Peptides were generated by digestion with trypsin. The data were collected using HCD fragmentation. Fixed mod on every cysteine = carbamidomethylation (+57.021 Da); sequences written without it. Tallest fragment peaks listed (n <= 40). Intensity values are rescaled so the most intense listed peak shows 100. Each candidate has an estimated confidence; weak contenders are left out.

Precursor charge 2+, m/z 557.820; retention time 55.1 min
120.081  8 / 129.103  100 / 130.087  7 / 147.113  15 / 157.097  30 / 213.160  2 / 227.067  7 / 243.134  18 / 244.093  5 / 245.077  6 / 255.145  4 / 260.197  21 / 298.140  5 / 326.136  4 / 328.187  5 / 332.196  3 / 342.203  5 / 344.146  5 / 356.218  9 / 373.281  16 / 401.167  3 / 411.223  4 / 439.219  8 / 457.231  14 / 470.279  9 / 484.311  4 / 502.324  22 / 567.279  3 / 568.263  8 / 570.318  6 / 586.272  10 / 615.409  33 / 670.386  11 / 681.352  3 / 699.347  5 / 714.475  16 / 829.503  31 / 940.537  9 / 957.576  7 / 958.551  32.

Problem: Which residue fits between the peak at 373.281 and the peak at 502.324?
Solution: The interval measures 129.043 and matches glutamate (E), residue mass 129.043.

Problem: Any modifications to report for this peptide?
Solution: Yes. Present: deamidation on Q3.

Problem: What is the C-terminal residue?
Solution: The residue is lysine (K).

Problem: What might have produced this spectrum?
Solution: GVQ[+0.9840]DVLEILK
Certainty: 99%
Runners-up: -

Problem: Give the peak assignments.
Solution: 129.10 -> a2, 130.09 -> y1-NH3, 147.11 -> y1, 157.10 -> b2, 213.16 -> VL internal, 243.13 -> LE internal, 245.08 -> Q[+0.9840]D internal, 260.20 -> y2, 328.19 -> DVL internal, 342.20 -> VLE internal, 344.15 -> VQ[+0.9840]D internal, 356.22 -> LEI internal, 373.28 -> y3, 401.17 -> b4, 457.23 -> Q[+0.9840]DVL internal, 484.31 -> y4-H2O, 502.32 -> y4, 615.41 -> y5, 714.48 -> y6, 829.50 -> y7, 940.54 -> y8-H2O, 958.55 -> y8

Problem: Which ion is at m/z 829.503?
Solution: m/z: 829.503 | Ion: y7 | Description: the last 7 residues (DVLEILK), charge 1+

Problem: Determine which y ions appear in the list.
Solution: y1, y2, y3, y4, y5, y6, y7 and y8.